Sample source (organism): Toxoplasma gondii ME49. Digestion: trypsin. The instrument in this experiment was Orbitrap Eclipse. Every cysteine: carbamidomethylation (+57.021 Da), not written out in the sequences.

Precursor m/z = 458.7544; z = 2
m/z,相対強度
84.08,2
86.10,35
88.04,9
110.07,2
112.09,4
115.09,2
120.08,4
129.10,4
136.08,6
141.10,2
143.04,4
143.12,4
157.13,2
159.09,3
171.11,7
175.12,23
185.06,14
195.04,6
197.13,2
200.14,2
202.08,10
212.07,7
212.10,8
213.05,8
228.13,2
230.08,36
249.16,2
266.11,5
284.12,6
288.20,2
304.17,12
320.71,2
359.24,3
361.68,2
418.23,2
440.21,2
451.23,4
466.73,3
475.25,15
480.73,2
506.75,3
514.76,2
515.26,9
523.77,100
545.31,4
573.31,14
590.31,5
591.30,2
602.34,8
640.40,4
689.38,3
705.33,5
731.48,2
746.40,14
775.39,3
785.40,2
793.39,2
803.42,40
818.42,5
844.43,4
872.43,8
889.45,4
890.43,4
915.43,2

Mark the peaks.
y1 +R = 175.12; y2 +L = 288.20; y3 +A = 359.24; y4 +W = 545.31; y5 +G = 602.34; y6 +S = 689.38; y7 +G = 746.40; y8 +G = 803.42; b2 +LG = 171.11; b3 +G = 228.13; y8-H2O = 785.40; a2 = 143.12; a3 = 200.14; internal-GGS = 202.08; L/I immonium = 86.10; R-NH3 immonium = 112.09; W immonium = 159.09

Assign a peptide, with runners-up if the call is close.
LGGSGWALR (confidence 99%)

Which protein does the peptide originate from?
Uncharacterized protein (TGME49_269290, S8GIN8), residues 2056 to 2064.

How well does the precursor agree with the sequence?
Against the calculated m/z of 458.7536, the error is +1.7 ppm.

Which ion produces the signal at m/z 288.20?
m/z 288.20 is identified as y2, representing the last 2 residues (LR), charge 1+.